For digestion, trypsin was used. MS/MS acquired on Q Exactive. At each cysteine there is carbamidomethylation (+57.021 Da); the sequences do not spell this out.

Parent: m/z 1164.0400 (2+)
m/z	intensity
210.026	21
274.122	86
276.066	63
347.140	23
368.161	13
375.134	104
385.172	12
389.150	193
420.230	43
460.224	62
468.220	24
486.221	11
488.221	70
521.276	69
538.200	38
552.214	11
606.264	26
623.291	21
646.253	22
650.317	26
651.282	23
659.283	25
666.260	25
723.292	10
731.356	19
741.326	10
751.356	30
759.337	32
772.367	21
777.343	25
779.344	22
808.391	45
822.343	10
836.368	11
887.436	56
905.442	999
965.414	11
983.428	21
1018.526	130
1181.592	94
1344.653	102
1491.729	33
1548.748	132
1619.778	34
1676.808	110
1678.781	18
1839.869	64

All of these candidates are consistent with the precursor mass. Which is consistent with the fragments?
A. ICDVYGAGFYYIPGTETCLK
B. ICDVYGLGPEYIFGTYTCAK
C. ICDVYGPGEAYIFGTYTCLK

Option A, ICDVYGAGFYYIPGTETCLK.

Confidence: 0.99
Peak assignments: 420.230 = y3; 521.276 = y4; 650.317 = y5; 751.356 = y6; 808.391 = y7; 905.442 = y8; 1018.526 = y9; 1181.592 = y10; 1344.653 = y11; 1491.729 = y12; 1548.748 = y13; 1619.778 = y14; 1676.808 = y15; 1839.869 = y16; 274.122 = b2; 389.150 = b3; 488.221 = b4; 651.282 = b5; 779.344 = b7; 836.368 = b8; 983.428 = b9; 887.436 = y8-H2O; 965.414 = b9-H2O; 460.224 = a4; 623.291 = a5; 276.066 = internal-CD; 368.161 = internal-GFY; 375.134 = internal-CDV; 385.172 = internal-PGTE; 486.221 = internal-PGTET; 538.200 = internal-CDVY; 646.253 = internal-PGTETC